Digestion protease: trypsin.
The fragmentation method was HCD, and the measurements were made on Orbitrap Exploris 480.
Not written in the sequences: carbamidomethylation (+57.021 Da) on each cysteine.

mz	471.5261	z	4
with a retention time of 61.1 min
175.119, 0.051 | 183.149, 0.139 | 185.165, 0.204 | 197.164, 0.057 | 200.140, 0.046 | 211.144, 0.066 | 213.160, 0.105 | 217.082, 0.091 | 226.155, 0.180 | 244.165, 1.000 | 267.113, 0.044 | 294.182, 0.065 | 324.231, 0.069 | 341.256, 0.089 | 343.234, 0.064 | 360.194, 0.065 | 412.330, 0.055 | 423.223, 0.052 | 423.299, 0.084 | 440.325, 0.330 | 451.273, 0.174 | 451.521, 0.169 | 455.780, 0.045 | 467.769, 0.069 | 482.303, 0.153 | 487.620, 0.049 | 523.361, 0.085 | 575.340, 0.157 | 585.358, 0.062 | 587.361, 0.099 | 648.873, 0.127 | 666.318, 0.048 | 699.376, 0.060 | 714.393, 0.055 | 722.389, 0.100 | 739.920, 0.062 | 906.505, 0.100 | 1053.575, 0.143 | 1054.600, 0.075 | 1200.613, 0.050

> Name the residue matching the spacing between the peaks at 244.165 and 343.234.
Peak-to-peak difference 99.069; matches valine (V), residue mass 99.068.

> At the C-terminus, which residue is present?
Residue: lysine (K).

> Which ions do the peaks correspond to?
  244.165 y2+ +PK
  343.234 y3+ +V
  585.358 y5+ +EI
  482.303 y8++ +HKI
  575.340 y10++ +GE
  648.873 y11++ +F
  722.389 y12++ +M(+15.99)
  341.256 b3+ +KVL
  440.325 b4+ +V
  587.361 b5+ +M(+15.99)
  294.182 b5++
  714.393 b12++
  226.155 y2-H2O+
  211.144 b2-NH3+
  324.231 b3-NH3+
  423.299 b4-NH3+
  523.361 b5-CH4SO+
  412.330 a4+
  185.165 internal-VL-CO
  213.160 internal-VL
  360.194 internal-LVM(+15.99)

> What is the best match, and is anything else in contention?
KVLVM(+15.99)FGEHKIEIVPK
Assignment confidence: 0.99

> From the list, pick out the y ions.
y2, y3, y5, y8, y10, y11 and y12.

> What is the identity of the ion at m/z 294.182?
m/z 294.182: b5++, the first 5 residues (KVLVM), charge 2+.

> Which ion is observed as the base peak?
The annotation at m/z 244.165 is y2+, which stands for the last 2 residues (PK), charge 1+.

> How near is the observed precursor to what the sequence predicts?
Error +0.1 ppm vs. calculated m/z 471.5260.